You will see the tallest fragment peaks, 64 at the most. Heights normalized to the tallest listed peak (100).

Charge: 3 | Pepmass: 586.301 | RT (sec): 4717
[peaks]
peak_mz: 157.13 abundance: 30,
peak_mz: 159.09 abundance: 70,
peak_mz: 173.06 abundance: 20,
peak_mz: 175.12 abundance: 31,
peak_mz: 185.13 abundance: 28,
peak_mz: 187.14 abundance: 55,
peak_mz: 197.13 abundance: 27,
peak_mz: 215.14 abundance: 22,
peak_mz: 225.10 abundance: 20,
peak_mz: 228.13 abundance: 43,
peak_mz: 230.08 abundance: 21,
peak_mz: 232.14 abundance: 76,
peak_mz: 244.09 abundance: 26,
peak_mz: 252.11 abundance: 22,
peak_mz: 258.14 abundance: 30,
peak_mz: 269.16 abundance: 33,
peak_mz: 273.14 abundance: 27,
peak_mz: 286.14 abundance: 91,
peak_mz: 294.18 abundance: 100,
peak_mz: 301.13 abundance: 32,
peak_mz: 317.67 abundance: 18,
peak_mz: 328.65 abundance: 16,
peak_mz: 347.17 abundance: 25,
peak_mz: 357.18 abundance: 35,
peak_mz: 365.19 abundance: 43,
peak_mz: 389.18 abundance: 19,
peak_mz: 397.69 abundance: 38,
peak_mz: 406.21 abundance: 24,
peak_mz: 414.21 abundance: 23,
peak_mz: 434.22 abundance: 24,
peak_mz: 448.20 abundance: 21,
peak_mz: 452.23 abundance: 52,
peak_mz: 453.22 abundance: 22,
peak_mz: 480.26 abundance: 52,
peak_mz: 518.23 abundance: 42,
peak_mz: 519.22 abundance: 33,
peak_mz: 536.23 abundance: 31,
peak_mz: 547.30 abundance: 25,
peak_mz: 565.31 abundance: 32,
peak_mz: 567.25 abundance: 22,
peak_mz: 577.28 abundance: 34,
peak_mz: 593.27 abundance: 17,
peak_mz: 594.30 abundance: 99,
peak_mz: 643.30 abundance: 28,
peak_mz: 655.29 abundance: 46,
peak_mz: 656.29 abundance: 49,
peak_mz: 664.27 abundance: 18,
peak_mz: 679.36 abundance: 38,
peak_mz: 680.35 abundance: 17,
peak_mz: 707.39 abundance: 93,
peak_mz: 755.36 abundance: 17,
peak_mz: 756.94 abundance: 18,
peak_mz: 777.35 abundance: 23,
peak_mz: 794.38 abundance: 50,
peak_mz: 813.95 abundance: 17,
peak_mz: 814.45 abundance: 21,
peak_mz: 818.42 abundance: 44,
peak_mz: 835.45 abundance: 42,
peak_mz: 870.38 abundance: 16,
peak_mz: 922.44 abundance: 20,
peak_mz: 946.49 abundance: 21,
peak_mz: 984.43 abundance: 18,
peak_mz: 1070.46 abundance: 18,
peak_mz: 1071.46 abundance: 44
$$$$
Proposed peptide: LNHSLNDQQINWFK, fairly confident, 90%
Modified residues: none | Elemental formula: C79H117N23O23 | Theoretical neutral mass: 1755.8693 Da | Share of listed intensity explained: 52% | Cleavages seen: 11 of 13 | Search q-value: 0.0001 | Stretches of unproven order: L1-N2, F13-K14
Fragment matches:
- 159.09: immonium W
- 225.10: internal HS
- 228.13: b2+
- 230.08: internal ND
- 244.09: internal DQ
- 252.11: internal NH
- 273.14: internal NW-CO
- 294.18: y2+
- 301.13: internal NW
- 365.19: b3+
- 389.18: b7-NH3++
- 397.69: b7++
- 414.21: internal INW
- 434.22: b4-H2O+
- 448.20: internal NWF
- 452.23: b4+
- 480.26: y3+
- 547.30: b5-H2O+
- 565.31: b5+
- 577.28: y4-NH3+
- 594.30: y4+
- 679.36: b6+
- 707.39: y5+
- 777.35: b7-NH3+
- 794.38: b7+
- 818.42: y6-NH3+
- 835.45: y6+
- 922.44: b8+
- 946.49: y7-NH3+
Further peaks fit a co-eluting peptide: DGLALTLSNDVHGNDGR, charge 3, m/z 585.28; its peaks: b2+ 173.06, y1+ 175.12, y2+ 232.14, b3+ 286.14, y3+ 347.17, b4+ 357.18, y5+ 518.23, y6+ 655.29, y10+ 1070.46

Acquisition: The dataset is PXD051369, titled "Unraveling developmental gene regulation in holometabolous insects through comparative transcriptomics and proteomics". The sample was taken from Bombyx mori. Experimental condition: material: whole animal; time: egg, freshly laid (white); stage: egg. The enzyme used for digestion was trypsin. Acquisition: HCD on Orbitrap Exploris 480.